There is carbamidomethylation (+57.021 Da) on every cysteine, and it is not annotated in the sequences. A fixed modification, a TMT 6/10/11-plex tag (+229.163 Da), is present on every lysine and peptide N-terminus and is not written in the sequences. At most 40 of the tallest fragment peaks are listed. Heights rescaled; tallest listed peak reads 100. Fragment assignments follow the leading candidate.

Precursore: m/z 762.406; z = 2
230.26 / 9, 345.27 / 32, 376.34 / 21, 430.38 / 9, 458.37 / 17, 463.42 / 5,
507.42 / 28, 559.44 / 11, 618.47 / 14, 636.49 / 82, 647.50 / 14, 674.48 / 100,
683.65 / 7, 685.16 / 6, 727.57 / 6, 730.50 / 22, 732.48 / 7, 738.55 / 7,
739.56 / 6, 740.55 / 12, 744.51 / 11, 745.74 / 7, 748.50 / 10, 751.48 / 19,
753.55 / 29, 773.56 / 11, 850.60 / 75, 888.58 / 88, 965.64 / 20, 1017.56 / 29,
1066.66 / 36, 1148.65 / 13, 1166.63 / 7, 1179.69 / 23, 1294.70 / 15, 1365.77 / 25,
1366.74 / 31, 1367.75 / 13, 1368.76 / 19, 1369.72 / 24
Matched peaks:
ion	m/z
y1	376.34
y2	507.42
y3	636.49
y4	751.48
y5	850.60
y6	965.64
y7	1066.66
y8	1179.69
b1	345.27
b2	458.37
b3	559.44
b4	674.48
b5	773.56
b6	888.58
b7	1017.56
b8	1148.65
y3-H2O	618.47
a2	430.38
prec-H2O 2+	753.55
Putative peptide: DITDVDEMK
How sure: confident
PTMs: only the fixed ones
Formula: C59[13C]8H112N12[15N]2O23S
Monoisotopic mass: 1522.7955 Da
Explained intensity: 71%
Bond coverage: 8 of 8
Protein: RAD50-interacting protein 1 (RINT1, Q6NUQ1)
Protein's organism: Homo sapiens

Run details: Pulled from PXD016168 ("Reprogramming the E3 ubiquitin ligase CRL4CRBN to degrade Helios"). Material from Homo sapiens was analysed. Experimental condition: run type: fraction series; strain: Jurkat; material: cells; health: T-cell acute lymphoblastic leukemia cell line; time: 4 hours; tmt channels: vehicle (DMSO) x3, ALV1 1 µM, ALV2 1 µM; fraction: 16. Proteolytic enzyme: trypsin. How were the spectra acquired? On Orbitrap Fusion Lumos, using CID. Fragment m/z values are accurate only to about 0.5.